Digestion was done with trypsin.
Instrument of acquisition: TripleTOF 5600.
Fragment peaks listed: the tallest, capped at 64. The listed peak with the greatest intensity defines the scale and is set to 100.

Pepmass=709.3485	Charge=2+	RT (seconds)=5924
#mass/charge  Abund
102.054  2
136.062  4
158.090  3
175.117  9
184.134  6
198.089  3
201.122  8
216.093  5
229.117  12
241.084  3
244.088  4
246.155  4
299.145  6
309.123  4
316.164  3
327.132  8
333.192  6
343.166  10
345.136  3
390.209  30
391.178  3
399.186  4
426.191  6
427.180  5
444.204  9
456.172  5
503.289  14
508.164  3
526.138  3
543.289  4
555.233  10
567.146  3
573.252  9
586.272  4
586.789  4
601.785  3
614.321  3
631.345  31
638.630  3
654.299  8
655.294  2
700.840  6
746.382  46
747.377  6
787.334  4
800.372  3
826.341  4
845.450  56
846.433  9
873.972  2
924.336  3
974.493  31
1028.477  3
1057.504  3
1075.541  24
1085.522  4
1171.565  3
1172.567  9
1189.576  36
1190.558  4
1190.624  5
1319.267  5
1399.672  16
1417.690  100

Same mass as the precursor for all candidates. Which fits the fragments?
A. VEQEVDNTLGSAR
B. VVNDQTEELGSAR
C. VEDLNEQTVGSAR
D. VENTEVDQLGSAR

Best fit: D

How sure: very high
Matched peaks: 102.054 is imm. E | 158.090 is y1-NH3+ | 175.117 is y1+ | 201.122 is a2+ | 229.117 is b2+ | 246.155 is y2+ | 316.164 is y3-NH3+ | 333.192 is y3+ | 343.166 is b3+ | 390.209 is y4+ | 426.191 is b4-H2O+ | 427.180 is b4-NH3+ | 444.204 is b4+ | 503.289 is y5+ | 555.233 is b5-H2O+ | 573.252 is b5+ | 586.789 is y11-NH3++ | 614.321 is y6-NH3+ | 631.345 is y6+ | 654.299 is b6-H2O+ | 655.294 is b6-NH3+ | 700.840 is precursor-NH3++ | 746.382 is y7+ | 787.334 is b7+ | 845.450 is y8+ | 974.493 is y9+ | 1028.477 is b9+ | 1075.541 is y10+ | 1085.522 is b10+ | 1171.565 is y11-H2O+ | 1172.567 is y11-NH3+ | 1189.576 is y11+ | 1417.690 is precursor+